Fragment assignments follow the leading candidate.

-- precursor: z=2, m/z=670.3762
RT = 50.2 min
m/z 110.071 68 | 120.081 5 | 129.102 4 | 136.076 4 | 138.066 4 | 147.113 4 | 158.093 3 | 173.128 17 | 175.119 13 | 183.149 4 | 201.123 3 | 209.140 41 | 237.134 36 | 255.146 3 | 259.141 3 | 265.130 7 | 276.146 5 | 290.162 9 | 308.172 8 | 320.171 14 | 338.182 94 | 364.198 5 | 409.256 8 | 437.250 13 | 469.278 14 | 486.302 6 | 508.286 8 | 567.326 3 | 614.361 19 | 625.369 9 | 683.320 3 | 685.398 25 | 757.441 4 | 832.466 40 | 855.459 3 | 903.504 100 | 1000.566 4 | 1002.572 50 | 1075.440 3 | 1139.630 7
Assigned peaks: 175.119 y1+ +R, 486.302 y4+ +PIT, 614.361 y6+ +GA, 685.398 y7+ +A, 832.466 y8+ +F, 903.504 y9+ +A, 1002.572 y10+ +V, 1139.630 y11+ +H, 201.123 b2+ +TV, 338.182 b3+ +H, 437.250 b4+ +V, 508.286 b5+ +A, 158.093 y1-NH3+, 259.141 y2-NH3+, 469.278 y4-NH3+, 320.171 b3-H2O+, 173.128 a2+, 409.256 a4+, 209.140 int(VH-CO), 237.134 int(VH), 308.172 int(HVA), 110.071 Imm-H, 120.081 Imm-F
Ranked matches:
1. TVHVAFAGAPITR - very high, 99%
Modified residues: none | Molecular formula: C61H98N18O16 | Calculated mass: 1338.7408 Da | Error: -2.2 ppm | Intensity explained: 89% | Cleavages seen: 8 of 12 | From protein: Filamin-C (FLNC, Q14315) | Organism: Homo sapiens | Order not shown by the fragments: T1-V2, G8-A9, P10-T12

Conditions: The origin of the sample is Homo sapiens. Experimental condition: clinical group: histologically normal; time: adult; material: heart; extract: basic reversed-phase peptide fractionation; method: basic reversed-phase fractionation, LTQ Orbitrap Elite; fraction: 24. The experiment used HCD for fragmentation.